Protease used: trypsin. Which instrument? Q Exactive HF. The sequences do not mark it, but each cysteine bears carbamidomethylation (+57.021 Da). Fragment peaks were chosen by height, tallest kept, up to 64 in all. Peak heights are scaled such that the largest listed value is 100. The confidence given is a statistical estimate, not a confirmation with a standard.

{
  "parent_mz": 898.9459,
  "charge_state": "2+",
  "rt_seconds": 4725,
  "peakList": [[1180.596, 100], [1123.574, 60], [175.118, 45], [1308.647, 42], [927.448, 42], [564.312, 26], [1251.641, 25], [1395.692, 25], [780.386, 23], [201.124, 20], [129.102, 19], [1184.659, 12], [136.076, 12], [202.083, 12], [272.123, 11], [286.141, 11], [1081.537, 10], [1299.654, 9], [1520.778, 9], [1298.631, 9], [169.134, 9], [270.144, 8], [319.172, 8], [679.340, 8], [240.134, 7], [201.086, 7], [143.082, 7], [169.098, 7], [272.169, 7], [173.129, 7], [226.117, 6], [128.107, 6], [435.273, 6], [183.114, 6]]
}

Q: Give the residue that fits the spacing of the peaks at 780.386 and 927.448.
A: Observed 147.062, residue mass 147.068, matched to phenylalanine (F).

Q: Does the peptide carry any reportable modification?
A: No, nothing to report.

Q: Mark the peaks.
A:
a2 173.13
y1 175.12
b2-H2O 183.11
b2 201.12
internal SN 202.08
internal AGP 226.12
b3-H2O 270.14
y3 435.27
y4 564.31
y5 679.34
y6 780.39
y7 927.45
y9 1123.57
y10 1180.60
y11 1251.64
y12 1308.65
y13 1395.69

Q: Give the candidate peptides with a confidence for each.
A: VTSNSGAGPVFTDELFR
Posterior probability: 99%
Could also be: none

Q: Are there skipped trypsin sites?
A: No missed sites.

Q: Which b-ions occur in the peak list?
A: b2.

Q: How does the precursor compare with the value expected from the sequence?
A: Calc. m/z 898.9443, error +1.8 ppm.

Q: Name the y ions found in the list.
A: y1, y3, y4, y5, y6, y7, y9, y10, y11, y12 and y13.